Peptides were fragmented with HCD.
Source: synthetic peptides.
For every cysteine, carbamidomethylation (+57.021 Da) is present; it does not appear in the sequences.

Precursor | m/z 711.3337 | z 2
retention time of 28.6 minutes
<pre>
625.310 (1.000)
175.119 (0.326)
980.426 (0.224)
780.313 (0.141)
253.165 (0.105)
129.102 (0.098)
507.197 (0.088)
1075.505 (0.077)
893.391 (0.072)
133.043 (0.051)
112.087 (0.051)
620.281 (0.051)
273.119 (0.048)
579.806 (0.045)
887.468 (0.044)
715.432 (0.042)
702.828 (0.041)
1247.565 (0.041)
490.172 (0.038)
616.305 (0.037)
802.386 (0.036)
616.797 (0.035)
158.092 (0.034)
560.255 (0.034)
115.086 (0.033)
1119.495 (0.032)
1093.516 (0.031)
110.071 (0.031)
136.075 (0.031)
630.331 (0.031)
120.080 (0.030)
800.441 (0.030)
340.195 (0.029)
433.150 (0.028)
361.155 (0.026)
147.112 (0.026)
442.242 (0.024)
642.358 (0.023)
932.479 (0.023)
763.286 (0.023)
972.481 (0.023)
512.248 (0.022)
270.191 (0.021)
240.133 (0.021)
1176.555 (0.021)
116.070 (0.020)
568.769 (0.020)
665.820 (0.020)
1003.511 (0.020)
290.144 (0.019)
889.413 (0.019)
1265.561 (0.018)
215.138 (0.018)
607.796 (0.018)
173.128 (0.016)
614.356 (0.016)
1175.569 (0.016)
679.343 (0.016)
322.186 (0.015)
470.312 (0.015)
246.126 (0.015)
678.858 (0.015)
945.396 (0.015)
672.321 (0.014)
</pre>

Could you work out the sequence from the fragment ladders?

Given a precursor m/z of 711.3337 and a charge of 2+, the neutral mass equals 1420.653 Da.

y series, reading in from the C-terminus, initial value water plus a proton (19.018):
y1 175.119: +156.101 = R
y2 290.144: +115.025 = D
y4 507.197: +217.053 = maybe C(+57.02) + G; order not shown
y5 620.281: +113.084 = L/I
y6 780.313: +160.032 = C(+57.02)
y7 893.391: +113.078 = L/I
y8 980.426: +87.035 = S
Delta mass, final y ion to intact peptide (MH+): 441.23 = a gap, left open

Take a proton (1.007) as the start and read the b series from the N-terminus:
b? 442.242: +441.235 = a gap, left open
b? 642.358: +200.116 = maybe L/I + S, or T + V; order not shown
b? 802.386: +160.028 = C(+57.02)
b? 972.481: +170.095 = maybe A + V, or G + L/I; order not shown
Step from the final b ion to the whole peptide (MH+ - H2O): 431.17 = a gap, left open

The complement of y 507.197 lies 57.01 from b 972.481: G
The complement of y 290.144 lies 160.04 from b 972.481: C(+57.02)

Partial sequence: (441.235 Da)SLCLGCDR. Leu and Ile weigh the same, so both are written L.

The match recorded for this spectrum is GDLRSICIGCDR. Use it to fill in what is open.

441.235 = GDLR (calculated 441.234)
Total: 1420.655 Da calculated, 1420.653 Da from the precursor.

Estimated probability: 0.99
Fragment annotation: y1 175.119; y2 290.144; y4 507.197; y5 620.281; y6 780.313; y7 893.391; y8 980.426; y9²⁺ 568.769; y10²⁺ 625.310; b4 442.242; b6 642.358; b7 802.386; b9 972.481; b11 1247.565; y1-NH3 158.092; y2-NH3 273.119; y3-NH3 433.150; y4-NH3 490.172; y6-NH3 763.286; y9-NH3 1119.495; y9-NH3²⁺ 560.255; y10-H2O²⁺ 616.305; y10-NH3²⁺ 616.797; b5-NH3 512.248; p-NH3²⁺ 702.828; LR internal 270.191; SIC internal 361.155; immonium R-NH3 112.087; immonium C(cam) 133.043